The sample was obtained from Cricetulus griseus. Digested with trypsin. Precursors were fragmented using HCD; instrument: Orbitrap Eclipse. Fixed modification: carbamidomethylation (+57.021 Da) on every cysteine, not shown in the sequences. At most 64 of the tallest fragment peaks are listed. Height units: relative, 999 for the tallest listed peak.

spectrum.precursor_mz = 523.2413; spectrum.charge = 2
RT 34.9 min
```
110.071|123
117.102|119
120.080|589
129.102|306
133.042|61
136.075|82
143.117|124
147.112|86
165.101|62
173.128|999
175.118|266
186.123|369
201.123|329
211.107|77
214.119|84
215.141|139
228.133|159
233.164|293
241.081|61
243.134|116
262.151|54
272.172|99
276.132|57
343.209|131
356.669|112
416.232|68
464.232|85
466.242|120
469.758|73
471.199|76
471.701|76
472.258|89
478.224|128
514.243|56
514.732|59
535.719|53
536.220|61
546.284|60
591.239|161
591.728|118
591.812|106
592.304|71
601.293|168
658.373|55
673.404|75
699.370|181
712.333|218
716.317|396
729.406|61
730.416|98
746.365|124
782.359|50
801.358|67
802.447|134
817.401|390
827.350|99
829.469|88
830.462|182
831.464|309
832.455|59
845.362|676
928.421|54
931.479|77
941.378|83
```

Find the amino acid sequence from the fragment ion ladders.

In neutral form, the 2+ precursor at m/z 523.2413 has a mass of 1044.468 Da.

y series (read from the C-terminus; start 19.018, water plus a proton):
y1 175.118: +156.100 = R
y2 272.172: +97.054 = P
y3 343.209: +71.037 = A
y5 601.293: +258.084 = tentatively E + E
y6 716.317: +115.024 = D
y7 845.362: +129.045 = E
Difference between MH+ and the last y ion: 200.11 = tentatively L/I + S, or T + V, order unknown

Sequence with mass gaps: (200.11 Da)ED(258.084 Da)APR.

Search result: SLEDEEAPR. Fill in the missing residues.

SL weighs 200.116, for the gap of 200.11.
EE weighs 258.085, for the gap of 258.084.
Calculated mass 1044.472 Da; observed 1044.468 Da.

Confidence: confident, 99%
Assignments: 173.13 -> a2, 845.36 -> y7, 716.32 -> y6, 201.12 -> b2, 175.12 -> y1, 601.29 -> y5, 343.21 -> y3, 272.17 -> y2, 827.35 -> y7-H2O, 514.73 -> p-NH3(2+), 514.24 -> p-H2O(2+)